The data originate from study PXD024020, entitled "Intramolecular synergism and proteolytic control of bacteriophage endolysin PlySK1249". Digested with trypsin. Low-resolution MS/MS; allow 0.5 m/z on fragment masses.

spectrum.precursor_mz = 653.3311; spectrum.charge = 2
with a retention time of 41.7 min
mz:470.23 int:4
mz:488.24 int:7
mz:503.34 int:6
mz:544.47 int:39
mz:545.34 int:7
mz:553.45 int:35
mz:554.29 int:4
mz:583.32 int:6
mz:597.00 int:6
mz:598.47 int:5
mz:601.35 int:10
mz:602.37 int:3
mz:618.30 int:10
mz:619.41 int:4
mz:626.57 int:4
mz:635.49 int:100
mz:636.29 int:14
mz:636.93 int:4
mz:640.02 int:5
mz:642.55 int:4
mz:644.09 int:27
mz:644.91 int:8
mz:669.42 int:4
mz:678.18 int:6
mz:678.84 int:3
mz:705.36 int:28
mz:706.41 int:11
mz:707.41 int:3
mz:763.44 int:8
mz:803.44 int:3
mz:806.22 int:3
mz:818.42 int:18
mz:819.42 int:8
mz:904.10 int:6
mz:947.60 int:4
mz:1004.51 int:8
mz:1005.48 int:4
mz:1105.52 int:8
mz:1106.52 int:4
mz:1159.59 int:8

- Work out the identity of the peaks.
  y4 503.34, y5 +D 618.30, y6 +S 705.36, y7 +L 818.42, y8 +E 947.60, y9 +G 1004.51, y10 +T 1105.52, y10 2+ 553.45, y11 2+ +S 597.00, b5 488.24, b6 +L 601.35, b8 +SD 803.44, b11 +DQI 1159.59, y10-H2O 2+ 544.47, b5-H2O 470.23, b6-H2O 583.32, parent-H2O 2+ 644.09, b6 isotope 602.37, y5 isotope 619.41, y6 isotope 706.41, y7 isotope 819.42, y9 isotope 1005.48, y10 isotope 1106.52

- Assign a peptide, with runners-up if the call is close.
  LSTGELSDDQIK
Probability correct: 99%

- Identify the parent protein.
  PBP2b (A0A1Q0XEG4, Streptococcus agalactiae), residues 202 to 213; it is shared, with other genes numbering 6.